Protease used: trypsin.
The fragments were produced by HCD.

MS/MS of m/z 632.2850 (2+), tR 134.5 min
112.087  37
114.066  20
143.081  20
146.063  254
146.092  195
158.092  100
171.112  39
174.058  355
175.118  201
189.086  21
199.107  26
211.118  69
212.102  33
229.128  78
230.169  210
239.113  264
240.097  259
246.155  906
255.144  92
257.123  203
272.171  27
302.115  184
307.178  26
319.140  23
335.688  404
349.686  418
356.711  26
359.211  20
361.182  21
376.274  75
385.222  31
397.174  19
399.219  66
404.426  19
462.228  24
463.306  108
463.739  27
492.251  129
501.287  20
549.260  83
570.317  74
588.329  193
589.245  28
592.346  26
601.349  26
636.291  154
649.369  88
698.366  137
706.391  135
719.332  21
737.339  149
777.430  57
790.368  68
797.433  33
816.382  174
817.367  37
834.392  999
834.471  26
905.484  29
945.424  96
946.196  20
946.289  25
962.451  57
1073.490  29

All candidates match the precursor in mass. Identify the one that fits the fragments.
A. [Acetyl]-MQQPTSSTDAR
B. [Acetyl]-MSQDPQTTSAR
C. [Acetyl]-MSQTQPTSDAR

Candidate A: [Acetyl]-MQQPTSSTDAR. Matched b and y ions by option: 11 for A, 3 for B and 5 for C.

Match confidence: 0.99
Explained peaks: 175.118: y1; 246.155: y2; 361.182: y3; 462.228: y4; 549.260: y5; 636.291: y6; 737.339: y7; 834.392: y8; 962.451: y9; 174.058: b1; 302.115: b2; 158.092: y1-NH3; 229.128: y2-NH3; 719.332: y7-H2O; 816.382: y8-H2O; 817.367: y8-NH3; 945.424: y9-NH3; 1073.490: y10-NH3; 146.063: a1; 171.112: int(PT-CO); 189.086: int(TS); 199.107: int(PT); 257.123: int(QQ); 589.245: int(PTSSTD); 112.087: imm(R-NH3)